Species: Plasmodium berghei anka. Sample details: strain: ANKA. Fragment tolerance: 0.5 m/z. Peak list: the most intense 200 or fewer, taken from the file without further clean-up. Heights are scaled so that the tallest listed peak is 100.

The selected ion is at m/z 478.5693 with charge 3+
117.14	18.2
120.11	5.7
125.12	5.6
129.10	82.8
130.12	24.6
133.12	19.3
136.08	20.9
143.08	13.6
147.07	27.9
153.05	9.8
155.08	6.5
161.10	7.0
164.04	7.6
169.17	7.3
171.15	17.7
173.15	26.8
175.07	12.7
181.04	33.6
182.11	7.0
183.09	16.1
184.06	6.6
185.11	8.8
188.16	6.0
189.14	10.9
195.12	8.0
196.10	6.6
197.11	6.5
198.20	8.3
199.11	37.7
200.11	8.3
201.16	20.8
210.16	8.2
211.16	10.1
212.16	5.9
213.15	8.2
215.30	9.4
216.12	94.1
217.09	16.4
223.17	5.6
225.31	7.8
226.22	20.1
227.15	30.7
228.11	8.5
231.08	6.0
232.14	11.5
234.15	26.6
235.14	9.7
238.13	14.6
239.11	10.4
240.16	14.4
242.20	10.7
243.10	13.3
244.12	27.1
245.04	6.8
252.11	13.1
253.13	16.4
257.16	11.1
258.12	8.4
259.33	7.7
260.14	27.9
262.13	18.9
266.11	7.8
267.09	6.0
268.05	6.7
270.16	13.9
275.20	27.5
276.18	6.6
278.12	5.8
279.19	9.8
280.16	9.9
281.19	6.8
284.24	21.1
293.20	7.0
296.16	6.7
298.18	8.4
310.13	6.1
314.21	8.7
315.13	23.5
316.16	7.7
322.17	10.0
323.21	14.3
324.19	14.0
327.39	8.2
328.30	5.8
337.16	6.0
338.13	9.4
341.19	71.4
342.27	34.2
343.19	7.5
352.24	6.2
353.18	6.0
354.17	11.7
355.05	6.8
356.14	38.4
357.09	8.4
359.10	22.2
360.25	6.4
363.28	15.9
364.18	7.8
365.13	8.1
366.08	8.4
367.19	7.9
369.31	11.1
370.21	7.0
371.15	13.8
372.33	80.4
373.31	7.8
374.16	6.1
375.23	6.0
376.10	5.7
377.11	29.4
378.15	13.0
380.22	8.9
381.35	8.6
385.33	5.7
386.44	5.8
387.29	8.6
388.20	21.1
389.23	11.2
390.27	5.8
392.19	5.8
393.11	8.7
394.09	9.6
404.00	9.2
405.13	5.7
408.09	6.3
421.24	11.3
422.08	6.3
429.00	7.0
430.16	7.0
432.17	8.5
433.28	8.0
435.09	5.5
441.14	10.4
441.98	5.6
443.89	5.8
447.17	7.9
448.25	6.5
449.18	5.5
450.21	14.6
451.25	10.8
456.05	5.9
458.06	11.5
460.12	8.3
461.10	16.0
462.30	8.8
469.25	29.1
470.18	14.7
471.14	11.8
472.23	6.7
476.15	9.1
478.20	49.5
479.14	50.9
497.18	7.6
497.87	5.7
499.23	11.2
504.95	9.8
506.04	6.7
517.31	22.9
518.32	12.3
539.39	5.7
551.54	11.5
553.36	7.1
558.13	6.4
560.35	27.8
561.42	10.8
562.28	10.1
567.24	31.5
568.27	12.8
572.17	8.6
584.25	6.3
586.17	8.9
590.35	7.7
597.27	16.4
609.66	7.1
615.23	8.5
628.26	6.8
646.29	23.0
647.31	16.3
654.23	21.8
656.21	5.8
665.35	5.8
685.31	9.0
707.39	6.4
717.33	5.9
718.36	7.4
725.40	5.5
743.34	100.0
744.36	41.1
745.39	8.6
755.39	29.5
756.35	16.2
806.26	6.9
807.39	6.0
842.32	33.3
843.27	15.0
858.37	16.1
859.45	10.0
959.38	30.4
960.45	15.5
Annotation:
* 129.10 = y1-H2O
* 147.07 = y1
* 216.12 = b2
* 275.20 = y2
* 315.13 = b3
* 372.33 = y6 2+
* 388.20 = y3
* 517.31 = y4
* 560.35 = y9 2+
* 646.29 = y5
* 743.34 = y6
* 744.36 = y6 isotope
* 858.37 = y7
* 859.45 = y7 isotope
* 959.38 = y8
* 960.45 = y8 isotope
Putative IDs:
  SQVC(+57.02)TDPEEIKK: near certain
Mods: carbamidomethylation on C4
Formula: C59H100N16O23S
Matched intensity: 23%
Bonds covered: 10 of 11
Precursor neutral mass: 1432.686 Da